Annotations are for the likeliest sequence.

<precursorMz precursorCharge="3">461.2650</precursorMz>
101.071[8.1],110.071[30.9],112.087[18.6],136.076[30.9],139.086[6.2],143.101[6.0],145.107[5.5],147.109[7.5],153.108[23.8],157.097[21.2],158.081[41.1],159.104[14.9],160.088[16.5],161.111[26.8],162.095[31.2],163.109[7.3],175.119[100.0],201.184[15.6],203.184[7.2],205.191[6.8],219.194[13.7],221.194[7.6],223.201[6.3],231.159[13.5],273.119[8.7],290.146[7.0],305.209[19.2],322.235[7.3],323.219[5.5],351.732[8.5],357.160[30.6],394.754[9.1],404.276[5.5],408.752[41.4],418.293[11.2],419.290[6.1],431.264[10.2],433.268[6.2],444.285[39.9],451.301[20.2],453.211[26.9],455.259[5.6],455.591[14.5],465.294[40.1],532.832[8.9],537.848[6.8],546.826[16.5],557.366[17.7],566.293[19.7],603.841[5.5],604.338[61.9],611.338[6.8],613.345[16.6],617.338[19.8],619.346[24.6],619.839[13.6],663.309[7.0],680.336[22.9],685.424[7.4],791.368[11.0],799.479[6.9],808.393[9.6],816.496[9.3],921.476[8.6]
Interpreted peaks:
y1 +R: 175.12
y2 +D: 290.15
y3 +Y: 453.21
y4 +L: 566.29
y5 +N: 680.34
y6 +Q: 808.39
y7 +L: 921.48
b1++ +(itraq8)-R: 231.16
b3++ +LQ: 351.73
b4 +N: 816.50
b4++: 408.75
b5++ +L: 465.29
b6++ +Y: 546.83
b7++ +D: 604.34
y2-NH3: 273.12
y5-NH3: 663.31
y6-NH3: 791.37
b2-NH3: 557.37
b3-NH3: 685.42
b4-NH3: 799.48
prec-H2O+++: 455.26
prec-NH3+++: 455.59
imm Q: 101.07
imm R-NH3: 112.09
imm Y: 136.08
Peptide candidates:
  (itraq8)-RLQNLYDR (firm)
Molecular formula: C53[13C]7H100N19[15N]O17; Bonds covered: 7 of 7; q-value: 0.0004; Protein match: 40S ribosomal protein S6 (PHATR_18559, B5Y4X4); Species: Phaeodactylum tricornutum; Neutral mass: 1380.773 Da

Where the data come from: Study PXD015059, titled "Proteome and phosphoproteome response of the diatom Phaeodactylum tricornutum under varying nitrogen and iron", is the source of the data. The specimen is from Phaeodactylum tricornutum. Sample details: material: cells. Proteins were cut into peptides with trypsin. Mass spectrometer: LTQ Orbitrap Velos.